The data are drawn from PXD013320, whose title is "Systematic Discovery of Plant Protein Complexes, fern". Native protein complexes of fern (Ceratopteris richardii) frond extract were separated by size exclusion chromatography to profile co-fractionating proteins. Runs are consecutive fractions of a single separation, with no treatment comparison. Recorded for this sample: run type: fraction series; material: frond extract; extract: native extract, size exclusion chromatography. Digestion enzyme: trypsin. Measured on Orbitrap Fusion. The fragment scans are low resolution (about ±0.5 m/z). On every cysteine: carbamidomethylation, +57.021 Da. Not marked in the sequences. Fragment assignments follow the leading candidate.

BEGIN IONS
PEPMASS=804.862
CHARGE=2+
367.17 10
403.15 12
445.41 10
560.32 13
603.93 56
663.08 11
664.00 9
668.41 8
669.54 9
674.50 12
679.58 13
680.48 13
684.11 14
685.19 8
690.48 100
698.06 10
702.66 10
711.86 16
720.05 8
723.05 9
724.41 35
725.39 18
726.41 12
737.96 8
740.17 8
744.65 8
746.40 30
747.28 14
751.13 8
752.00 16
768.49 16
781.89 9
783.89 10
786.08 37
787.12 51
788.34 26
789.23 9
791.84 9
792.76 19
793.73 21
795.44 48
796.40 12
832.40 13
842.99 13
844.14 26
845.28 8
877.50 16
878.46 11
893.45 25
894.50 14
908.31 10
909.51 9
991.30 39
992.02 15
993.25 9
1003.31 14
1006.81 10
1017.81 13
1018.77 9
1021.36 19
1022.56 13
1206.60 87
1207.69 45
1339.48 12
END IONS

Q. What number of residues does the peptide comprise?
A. 15 residues.

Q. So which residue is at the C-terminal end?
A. Lysine, i.e. K.

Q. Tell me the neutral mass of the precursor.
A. The m/z less the proton mass (1.00728), all multiplied by 2, is 1607.709 Da.

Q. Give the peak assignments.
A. 445.41 y5, 560.32 y6 +D, 746.40 y7 +W, 893.45 y8 +F, 1206.60 y11 +PSE, 603.93 y11++, 668.41 y12++ +E, 711.86 y13++ +S, 740.17 y14++ +G, 403.15 b4, 795.44 prec-H2O++, 747.28 y7 M+1, 894.50 y8 M+1, 1207.69 y11 M+1

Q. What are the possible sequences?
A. EGSEPSEFWDALGGK, 99%

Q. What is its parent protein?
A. HP domain-containing protein (KP509_04G056400, A0A8T2UX50), residues 377 to 391.

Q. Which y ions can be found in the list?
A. y5, y6, y7, y8, y11, y12, y13 and y14.

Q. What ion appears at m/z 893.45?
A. At m/z 893.45: y8, corresponding to the last 8 residues (FWDALGGK), charge 1+.

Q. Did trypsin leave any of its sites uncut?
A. It has none.